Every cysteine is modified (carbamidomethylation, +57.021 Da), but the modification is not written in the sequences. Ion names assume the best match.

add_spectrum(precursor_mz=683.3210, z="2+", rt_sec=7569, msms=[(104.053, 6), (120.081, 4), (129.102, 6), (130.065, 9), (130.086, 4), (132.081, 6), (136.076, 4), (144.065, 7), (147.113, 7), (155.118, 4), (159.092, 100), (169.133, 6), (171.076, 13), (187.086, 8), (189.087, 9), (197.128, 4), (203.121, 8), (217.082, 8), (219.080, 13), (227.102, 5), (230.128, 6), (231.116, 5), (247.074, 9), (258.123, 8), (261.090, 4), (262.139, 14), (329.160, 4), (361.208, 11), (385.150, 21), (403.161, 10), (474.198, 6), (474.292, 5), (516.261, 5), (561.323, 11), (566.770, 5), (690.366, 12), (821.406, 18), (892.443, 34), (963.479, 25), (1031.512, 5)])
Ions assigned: 147.113 -> y1, 262.139 -> y2, 361.208 -> y3, 474.292 -> y4, 561.323 -> y5, 690.366 -> y6, 821.406 -> y7, 892.443 -> y8, 963.479 -> y9, 217.082 -> b2, 403.161 -> b3, 474.198 -> b4, 129.102 -> y1-H2O, 130.086 -> y1-NH3, 566.770 -> y10-NH3++, 385.150 -> b3-H2O, 189.087 -> a2, 230.128 -> int WA-CO, 258.123 -> int WA, 261.090 -> int ME, 329.160 -> int WAA, 104.053 -> M immonium, 159.092 -> W immonium
Rank 1: DTWAAMESLVDK
Posterior probability: 99%
Chemical formula: C59H92N14O21S
Calculated mass: 1364.6282 Da
Precursor error: -0.6 ppm
Intensity explained: 75%
Bonds covered: 10 of 11
Protein match: alcohol dehydrogenase (NADP(+)) (akr1a1a, A0A8P4KB92)
Protein's organism: Dicentrarchus labrax

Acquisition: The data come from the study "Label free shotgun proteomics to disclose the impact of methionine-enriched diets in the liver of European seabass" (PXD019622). organism=Dicentrarchus labrax. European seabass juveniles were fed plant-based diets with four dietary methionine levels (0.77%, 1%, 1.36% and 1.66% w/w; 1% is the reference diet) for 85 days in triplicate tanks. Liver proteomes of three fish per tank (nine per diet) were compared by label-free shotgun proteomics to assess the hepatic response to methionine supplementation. Digested with trypsin. The measurements were made on Q Exactive.